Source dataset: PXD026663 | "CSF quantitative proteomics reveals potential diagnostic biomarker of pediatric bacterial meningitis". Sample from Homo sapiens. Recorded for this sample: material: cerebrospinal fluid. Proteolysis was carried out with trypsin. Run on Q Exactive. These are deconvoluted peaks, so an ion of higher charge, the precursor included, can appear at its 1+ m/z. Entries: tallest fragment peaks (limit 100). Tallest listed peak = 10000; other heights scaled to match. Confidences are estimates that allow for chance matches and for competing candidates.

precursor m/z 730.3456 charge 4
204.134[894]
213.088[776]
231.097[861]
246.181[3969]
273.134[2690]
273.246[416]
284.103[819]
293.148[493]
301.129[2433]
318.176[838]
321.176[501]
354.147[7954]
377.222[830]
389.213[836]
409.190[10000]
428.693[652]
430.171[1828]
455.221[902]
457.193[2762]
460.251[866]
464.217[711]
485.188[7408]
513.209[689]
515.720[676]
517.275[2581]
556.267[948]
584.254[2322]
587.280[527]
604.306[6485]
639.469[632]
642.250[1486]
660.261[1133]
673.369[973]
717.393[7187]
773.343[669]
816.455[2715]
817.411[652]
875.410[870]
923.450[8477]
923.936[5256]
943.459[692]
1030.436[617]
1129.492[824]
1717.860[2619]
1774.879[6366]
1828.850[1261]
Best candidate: NWETEITAQPDGGKTENC[Carbamidomethyl]AVLSGAANGK (confidence 99%)
Theoretical neutral mass: 2917.3512 Da; Error: +0.7 ppm; Explained intensity: 44%; Bonds covered: 14 of 27; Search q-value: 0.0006; Protein: Tetranectin (CLEC3B, P05452); Protein's organism: Homo sapiens; Order taken from the database: N1-W2, T4-E5, T7-Q9, P10-D11, G12-A19, G27-K28
Assignments: 204.134 y2; 213.088 PD internal; 231.097 ET internal; 273.134 a2; 284.103 b2-NH3; 301.129 b2; 318.176 y3; 389.213 y4; 430.171 b3; 460.251 y5; 513.209 b4-H2O; 517.275 y6; 587.280 y7-NH3; 604.306 y7; 642.250 b5-H2O; 660.261 b5; 717.393 y8; 773.343 b6; 816.455 y9; 817.411 y17²⁺; 923.450 y19²⁺; 1828.850 y19-NH3